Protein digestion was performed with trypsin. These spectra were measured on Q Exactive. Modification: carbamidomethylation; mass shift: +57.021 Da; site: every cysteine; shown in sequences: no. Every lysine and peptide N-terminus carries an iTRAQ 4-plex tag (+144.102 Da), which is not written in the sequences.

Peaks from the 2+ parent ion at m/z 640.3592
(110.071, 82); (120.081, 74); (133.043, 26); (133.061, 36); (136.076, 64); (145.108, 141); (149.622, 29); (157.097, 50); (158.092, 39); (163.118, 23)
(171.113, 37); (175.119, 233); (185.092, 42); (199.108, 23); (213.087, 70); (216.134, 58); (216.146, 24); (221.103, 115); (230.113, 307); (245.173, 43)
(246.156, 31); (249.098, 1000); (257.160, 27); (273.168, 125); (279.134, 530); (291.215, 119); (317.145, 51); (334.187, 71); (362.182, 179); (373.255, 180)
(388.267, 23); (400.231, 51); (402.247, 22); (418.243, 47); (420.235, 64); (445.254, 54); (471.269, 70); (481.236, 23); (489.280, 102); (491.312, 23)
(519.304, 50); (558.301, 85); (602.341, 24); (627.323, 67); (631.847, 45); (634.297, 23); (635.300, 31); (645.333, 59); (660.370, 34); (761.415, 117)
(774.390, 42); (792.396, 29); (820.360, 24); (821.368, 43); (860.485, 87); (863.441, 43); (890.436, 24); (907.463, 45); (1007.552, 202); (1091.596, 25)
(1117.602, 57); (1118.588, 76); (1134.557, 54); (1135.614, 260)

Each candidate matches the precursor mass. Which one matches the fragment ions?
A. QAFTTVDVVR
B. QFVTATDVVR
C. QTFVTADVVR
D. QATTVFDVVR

B, which is QFVTATDVVR.

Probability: 99%
Assignments:
imm. F 120.081
whole tag 145.108
y1-NH3 158.092
y1 175.119
a1 245.173
y2-NH3 257.160
b1 273.168
y3 373.255
b2 420.235
a3 491.312
b3 519.304
b4-H2O 602.341
p-NH3 2+ 631.847
y6 660.370
y7 761.415
y8 860.485
b7-NH3 890.436
b7 907.463
y9 1007.552